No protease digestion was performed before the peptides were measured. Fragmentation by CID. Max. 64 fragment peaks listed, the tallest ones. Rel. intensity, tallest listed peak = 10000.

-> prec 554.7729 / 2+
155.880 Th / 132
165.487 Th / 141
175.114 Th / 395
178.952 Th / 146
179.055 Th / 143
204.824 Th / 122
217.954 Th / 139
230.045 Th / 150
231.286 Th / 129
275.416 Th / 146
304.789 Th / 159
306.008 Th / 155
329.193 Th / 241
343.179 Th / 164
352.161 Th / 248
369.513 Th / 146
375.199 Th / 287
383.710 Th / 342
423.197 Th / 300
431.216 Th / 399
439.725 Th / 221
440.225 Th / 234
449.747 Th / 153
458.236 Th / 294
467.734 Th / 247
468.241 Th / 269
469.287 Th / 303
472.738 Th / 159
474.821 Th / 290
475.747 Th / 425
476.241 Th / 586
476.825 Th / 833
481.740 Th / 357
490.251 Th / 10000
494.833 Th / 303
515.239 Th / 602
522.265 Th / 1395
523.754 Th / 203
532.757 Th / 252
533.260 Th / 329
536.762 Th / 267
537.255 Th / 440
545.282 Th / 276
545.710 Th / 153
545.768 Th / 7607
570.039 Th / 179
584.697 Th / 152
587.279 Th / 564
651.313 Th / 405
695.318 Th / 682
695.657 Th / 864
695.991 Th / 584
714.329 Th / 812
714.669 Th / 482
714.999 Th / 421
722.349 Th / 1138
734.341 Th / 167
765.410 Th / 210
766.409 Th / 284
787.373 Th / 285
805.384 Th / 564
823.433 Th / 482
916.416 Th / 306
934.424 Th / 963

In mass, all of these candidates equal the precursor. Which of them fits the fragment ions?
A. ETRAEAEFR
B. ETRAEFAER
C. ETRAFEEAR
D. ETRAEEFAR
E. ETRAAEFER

B; ETRAEFAER. Match counts for b and y ions: 9 for A, 11 for B, 8 for C, 8 for D and 7 for E.

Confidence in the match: very high, 99%
Marked peaks: 329.193 = TRA internal, 375.199 = y3, 431.216 = y7-NH3^2+, 439.725 = y7^2+, 440.225 = b4-H2O, 458.236 = b4, 481.740 = y8-NH3^2+, 490.251 = y8^2+, 522.265 = y4, 545.768 = parent-H2O^2+, 587.279 = b5, 651.313 = y5, 722.349 = y6, 734.341 = b6, 787.373 = b7-H2O, 805.384 = b7, 916.416 = b8-H2O, 934.424 = b8